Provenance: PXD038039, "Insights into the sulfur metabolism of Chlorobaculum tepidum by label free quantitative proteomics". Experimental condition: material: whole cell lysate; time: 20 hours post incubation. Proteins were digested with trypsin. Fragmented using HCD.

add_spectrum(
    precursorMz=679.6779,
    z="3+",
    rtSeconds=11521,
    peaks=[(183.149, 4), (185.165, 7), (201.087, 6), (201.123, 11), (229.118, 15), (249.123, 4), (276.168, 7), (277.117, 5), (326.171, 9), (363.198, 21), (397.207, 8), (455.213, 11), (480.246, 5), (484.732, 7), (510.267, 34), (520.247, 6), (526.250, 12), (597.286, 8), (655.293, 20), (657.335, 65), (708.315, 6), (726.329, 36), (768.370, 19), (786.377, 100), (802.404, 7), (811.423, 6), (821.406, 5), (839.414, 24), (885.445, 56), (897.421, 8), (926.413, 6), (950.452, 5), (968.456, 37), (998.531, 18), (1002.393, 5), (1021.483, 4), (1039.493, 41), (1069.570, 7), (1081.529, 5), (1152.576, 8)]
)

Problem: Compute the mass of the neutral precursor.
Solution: A neutral mass of 2036.012 Da follows from (m/z − 1.00728) × 3.

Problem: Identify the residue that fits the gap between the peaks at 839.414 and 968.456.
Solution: The gap equals 129.042 and corresponds to glutamate (E), which has a residue mass of 129.043.

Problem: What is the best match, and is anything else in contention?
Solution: APLDEAEIEALVEFFSTR (almost certain)

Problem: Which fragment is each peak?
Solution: {"y6": 786.377, "y5": 657.335, "y7": 885.445, "b10": 1039.493, "b9": 968.456, "b7": 726.329, "y4": 510.267, "b8": 839.414, "y3": 363.198, "PLDEAE internal": 655.293, "y6-H2O": 768.370, "y8": 998.531, "LD internal": 229.118, "b5": 526.250, "LD-CO internal": 201.123, "PLDE internal": 455.213, "PLD internal": 326.171, "b11": 1152.576, "b4": 397.207, "b6": 597.286, "y9": 1069.570, "y2": 276.168, "EA internal": 201.087, "a8": 811.423, "b7-H2O": 708.315, "b9-H2O": 950.452, "b8-H2O": 821.406, "EF internal": 277.117, "EF-CO internal": 249.123, "b10-H2O": 1021.483}

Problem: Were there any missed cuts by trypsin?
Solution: None were missed.

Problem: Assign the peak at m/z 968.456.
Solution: The m/z 968.456 peak is b9, meaning the first 9 residues (APLDEAEIE), charge 1+.

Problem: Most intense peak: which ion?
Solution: The m/z 786.377 peak is y6, meaning the last 6 residues (EFFSTR), charge 1+.